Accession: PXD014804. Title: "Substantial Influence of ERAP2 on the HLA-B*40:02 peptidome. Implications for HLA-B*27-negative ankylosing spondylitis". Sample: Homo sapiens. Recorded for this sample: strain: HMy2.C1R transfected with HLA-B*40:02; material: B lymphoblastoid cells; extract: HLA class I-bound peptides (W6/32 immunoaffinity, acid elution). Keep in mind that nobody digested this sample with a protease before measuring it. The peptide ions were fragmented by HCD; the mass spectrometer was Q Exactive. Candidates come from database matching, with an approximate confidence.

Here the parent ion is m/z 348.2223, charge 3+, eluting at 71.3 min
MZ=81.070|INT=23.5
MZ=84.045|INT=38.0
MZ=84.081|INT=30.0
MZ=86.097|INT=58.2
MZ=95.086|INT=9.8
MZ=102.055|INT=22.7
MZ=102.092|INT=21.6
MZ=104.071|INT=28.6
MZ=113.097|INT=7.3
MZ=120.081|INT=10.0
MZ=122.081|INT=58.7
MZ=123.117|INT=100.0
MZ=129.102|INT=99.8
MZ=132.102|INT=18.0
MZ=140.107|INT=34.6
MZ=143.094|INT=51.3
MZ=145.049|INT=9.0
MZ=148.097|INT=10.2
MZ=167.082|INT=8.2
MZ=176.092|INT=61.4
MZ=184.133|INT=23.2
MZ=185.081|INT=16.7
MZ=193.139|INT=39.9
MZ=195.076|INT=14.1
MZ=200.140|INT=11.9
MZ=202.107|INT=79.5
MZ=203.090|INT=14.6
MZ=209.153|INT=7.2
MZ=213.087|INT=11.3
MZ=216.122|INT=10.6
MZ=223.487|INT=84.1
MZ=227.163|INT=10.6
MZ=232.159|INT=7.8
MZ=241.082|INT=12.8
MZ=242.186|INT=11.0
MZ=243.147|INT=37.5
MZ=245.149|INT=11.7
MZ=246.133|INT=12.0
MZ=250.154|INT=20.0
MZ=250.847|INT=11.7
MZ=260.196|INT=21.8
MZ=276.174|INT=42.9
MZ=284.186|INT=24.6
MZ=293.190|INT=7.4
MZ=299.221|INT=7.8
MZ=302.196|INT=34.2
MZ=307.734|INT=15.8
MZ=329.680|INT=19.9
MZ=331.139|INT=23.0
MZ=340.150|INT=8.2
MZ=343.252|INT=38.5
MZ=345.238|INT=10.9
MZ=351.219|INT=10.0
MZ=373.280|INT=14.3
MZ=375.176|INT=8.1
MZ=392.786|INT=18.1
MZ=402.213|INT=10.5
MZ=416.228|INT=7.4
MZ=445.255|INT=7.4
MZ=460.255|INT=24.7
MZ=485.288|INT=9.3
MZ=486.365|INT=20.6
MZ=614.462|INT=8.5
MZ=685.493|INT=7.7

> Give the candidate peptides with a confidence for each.
EEVAKLLKL (99%)

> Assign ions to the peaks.
imm. E-18	84.045
imm. K-17	84.081
imm. L/I	86.097
a1	102.055
y1	132.102
b2-18	241.082
y2-18	242.186
y2	260.196
y5-17^2	299.221
y5^2	307.734
b3-18	340.150
y6^2	343.252
y3	373.280
y7^2	392.786
y4	486.365
y5	614.462
y6	685.493

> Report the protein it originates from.
Histidine--tRNA ligase, cytoplasmic (HARS1, P12081), residues 33 to 41.

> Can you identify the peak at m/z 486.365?
It is y4 at m/z 486.365: the last 4 residues (LLKL), charge 1+.

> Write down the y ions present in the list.
y1, y2, y3, y4, y5, y6 and y7.

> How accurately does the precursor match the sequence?
From the calculated m/z, 348.2217, an error of +1.6 ppm follows.